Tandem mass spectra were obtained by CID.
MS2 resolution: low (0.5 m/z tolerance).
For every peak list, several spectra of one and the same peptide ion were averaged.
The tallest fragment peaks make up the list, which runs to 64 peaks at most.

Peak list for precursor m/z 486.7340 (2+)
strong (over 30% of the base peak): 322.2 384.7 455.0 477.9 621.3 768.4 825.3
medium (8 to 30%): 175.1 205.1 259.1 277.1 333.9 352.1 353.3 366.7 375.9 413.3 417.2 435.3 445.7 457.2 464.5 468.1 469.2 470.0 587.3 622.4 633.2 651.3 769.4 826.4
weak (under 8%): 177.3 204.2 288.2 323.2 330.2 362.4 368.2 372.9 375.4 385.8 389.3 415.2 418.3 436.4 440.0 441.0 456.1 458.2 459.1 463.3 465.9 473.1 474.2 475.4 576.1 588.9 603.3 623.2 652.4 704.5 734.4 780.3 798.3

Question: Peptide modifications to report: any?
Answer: Yes. Modification list: oxidation on M3.

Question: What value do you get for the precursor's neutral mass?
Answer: Neutral mass = 2 × (m/z − 1.00728) = 971.453 Da.

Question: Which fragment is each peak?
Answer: 175.1 -> y1+ | 322.2 -> y2+ | 435.3 -> y3+ | 621.3 -> y5+ | 768.4 -> y6+ | 384.7 -> y6++ | 825.3 -> y7+ | 413.3 -> y7++ | 205.1 -> b2+ | 352.1 -> b3+ | 651.3 -> b6+ | 798.3 -> b7+ | 417.2 -> y3-H2O+ | 603.3 -> y5-H2O+ | 633.2 -> b6-H2O+ | 780.3 -> b7-H2O+ | 477.9 -> prec-H2O++ | 436.4 -> y3+ isotope | 622.4 -> y5+ isotope | 652.4 -> b6+ isotope | 769.4 -> y6+ isotope | 826.4 -> y7+ isotope

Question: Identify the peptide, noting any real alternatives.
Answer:
#1 FGM[Oxidation]EGLFR: near certain, 99%

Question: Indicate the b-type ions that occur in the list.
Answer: b2, b3, b6 and b7.

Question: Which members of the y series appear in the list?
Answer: y1, y2, y3, y5, y6 and y7.